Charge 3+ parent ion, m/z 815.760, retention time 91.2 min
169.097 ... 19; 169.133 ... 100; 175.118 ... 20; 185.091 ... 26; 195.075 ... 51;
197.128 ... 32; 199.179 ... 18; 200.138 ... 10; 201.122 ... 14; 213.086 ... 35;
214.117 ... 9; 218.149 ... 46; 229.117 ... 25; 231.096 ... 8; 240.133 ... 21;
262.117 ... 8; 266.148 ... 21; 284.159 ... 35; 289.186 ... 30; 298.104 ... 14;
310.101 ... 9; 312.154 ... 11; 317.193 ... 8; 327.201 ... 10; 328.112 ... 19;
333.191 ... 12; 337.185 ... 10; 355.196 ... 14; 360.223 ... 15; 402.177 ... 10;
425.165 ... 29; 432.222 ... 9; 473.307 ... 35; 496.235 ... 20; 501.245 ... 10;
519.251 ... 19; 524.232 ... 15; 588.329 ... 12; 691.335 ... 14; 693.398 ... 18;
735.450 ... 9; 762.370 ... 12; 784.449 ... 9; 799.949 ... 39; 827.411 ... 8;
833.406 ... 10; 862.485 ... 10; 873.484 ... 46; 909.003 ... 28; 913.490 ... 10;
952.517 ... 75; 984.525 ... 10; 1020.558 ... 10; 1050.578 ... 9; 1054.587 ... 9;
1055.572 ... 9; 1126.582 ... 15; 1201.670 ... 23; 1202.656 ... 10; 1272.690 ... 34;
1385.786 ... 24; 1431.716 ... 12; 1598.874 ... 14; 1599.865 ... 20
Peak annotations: y(2) 218.149 | y(3) 289.186 | y(4) 360.223 | y(5) 473.307 | y(6) 588.329 | y(8) 784.449 | y(10) 1054.587 | y(11) 1201.670 | y(12) 1272.690 | y(13) 1385.786 | y(13)++ 693.398 | y(16) 1598.874 | y(16)++ 799.949 | y(17)++ 873.484 | y(18)++ 909.003 | y(19)++ 952.517 | y(21)++ 1050.578 | b(2) 231.096 | y(2)-H2O 200.138 | y(2)-NH3 201.122 | b(2)-H2O 213.086 | b(3)-H2O 328.112 | b(4)-H2O 425.165 | b(5)-H2O 524.232 | internal PV-CO 169.133 | internal PV 197.128 | internal GGV 214.117 | internal DL 229.117 | internal FN 262.117 | internal PVS-H2O 266.148 | internal PVS 284.159 | internal DPV 312.154 | internal GGVI 327.201 | internal PVSA 355.196 | y(16) iso1 1599.865
Proposed peptide: ETDPVSAFGGVIAFNRPVDLAAAK (99%)
PTMs: none; Elemental formula: C110H173N29O34; Monoisotopic mass: 2444.2700 Da; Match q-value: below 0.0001; Species: Nitrospira moscoviensis; Measured neutral mass: 2444.258 Da; Order not shown by the fragments: E1-T2, P4-V5, G9-V11, N15-R16, P17-V18, A23-K24

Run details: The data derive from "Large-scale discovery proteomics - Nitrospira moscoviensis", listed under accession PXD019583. The sample was obtained from Nitrospira moscoviensis. The sample: run type: fraction series; strain: M-1; genome: NZ_CP011801.1; material: cells; medium: NOB mineral salts medium with nitrite; setting: membrane bioreactor, steady state; extract: soluble protein fraction, high pH reversed-phase fractionated; fraction: high pH fraction 6. Enzymatic digestion was performed using trypsin. Spectra were acquired on Q Exactive.